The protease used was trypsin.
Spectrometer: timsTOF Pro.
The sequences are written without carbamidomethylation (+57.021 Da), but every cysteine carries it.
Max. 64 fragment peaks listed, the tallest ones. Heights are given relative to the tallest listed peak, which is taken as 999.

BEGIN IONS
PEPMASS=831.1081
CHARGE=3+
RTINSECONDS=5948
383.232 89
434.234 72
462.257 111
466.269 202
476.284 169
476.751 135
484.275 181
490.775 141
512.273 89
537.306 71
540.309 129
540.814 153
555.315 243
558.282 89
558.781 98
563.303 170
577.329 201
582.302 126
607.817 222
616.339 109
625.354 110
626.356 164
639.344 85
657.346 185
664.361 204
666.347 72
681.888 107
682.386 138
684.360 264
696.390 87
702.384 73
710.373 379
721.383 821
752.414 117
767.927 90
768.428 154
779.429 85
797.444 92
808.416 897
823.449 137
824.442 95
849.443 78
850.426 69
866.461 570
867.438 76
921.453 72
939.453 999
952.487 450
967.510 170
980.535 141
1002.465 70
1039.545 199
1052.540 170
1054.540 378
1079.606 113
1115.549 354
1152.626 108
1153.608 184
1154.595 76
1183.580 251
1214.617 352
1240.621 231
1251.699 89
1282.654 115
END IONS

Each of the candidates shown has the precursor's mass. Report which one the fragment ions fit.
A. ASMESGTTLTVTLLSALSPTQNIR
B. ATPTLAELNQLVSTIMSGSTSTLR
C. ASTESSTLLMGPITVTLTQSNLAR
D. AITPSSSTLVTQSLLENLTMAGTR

Option B.

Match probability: 99%
Fragment assignments:
383.232,int(PTLA)
466.269,b5-H2O
476.284,y4
484.275,b5
512.273,int(PTLAE)
537.306,b6-H2O
555.315,b6
577.329,y5
625.354,int(PTLAEL)
664.361,y6
666.347,b7-H2O
684.360,b7
721.383,y7
779.429,b8-H2O
797.444,b8
808.416,y8
921.453,y9-H2O
939.453,y9
1039.545,b10
1052.540,y10
1152.626,b11
1240.621,y12
1251.699,b12